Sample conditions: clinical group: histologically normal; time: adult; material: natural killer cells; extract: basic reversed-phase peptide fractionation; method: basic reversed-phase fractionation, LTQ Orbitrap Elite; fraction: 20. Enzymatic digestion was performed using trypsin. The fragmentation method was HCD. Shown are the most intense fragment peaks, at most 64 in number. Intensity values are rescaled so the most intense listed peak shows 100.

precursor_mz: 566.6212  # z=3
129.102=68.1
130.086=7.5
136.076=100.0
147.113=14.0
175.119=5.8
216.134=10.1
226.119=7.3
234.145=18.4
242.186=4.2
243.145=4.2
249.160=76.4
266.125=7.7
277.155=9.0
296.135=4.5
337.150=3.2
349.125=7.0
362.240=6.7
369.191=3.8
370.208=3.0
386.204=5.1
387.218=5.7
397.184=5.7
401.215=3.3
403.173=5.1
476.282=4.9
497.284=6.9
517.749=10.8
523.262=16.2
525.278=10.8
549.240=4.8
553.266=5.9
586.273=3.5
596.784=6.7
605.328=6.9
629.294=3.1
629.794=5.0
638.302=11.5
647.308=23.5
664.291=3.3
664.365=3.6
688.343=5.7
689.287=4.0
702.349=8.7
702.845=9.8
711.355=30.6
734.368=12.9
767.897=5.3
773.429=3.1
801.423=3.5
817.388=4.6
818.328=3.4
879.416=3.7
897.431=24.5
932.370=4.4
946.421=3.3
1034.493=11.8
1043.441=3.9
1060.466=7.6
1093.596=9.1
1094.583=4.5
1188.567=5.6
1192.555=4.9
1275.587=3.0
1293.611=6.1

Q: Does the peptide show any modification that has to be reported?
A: No, there is none to report.

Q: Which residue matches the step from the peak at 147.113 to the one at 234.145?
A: The spacing comes out at 87.032. That corresponds to serine (S), residue mass 87.032.

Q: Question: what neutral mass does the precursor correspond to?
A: It is 1696.842 Da, since (m/z − 1.00728) × 3 gives that value.

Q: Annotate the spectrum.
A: [(129.10, "y1-H2O"), (130.09, "y1-NH3"), (136.08, "imm Y"), (147.11, "y1"), (216.13, "y2-H2O"), (234.15, "y2"), (242.19, "internal IK"), (243.15, "internal NK"), (249.16, "a2"), (277.16, "b2"), (296.14, "internal SAH"), (362.24, "y3"), (397.18, "internal TSAH"), (401.22, "b7++"), (476.28, "y4"), (517.75, "y8++"), (553.27, "y9++"), (596.78, "y10++"), (605.33, "y5"), (638.30, "y11-H2O++"), (647.31, "y11++"), (664.37, "b6"), (702.35, "y12-H2O++"), (702.85, "y12-NH3++"), (711.36, "y12++"), (734.37, "y6"), (767.90, "y13++"), (773.43, "a7"), (801.42, "b7"), (879.42, "y7-H2O"), (897.43, "y7"), (1034.49, "y8"), (1192.56, "y10"), (1275.59, "y11-H2O"), (1293.61, "y11")]

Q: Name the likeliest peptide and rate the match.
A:
1. YIKTSAHYEENKSK | almost certain

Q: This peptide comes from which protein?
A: Cytoplasmic FMR1-interacting protein 2 (CYFIP2, Q96F07), residues 318 to 331.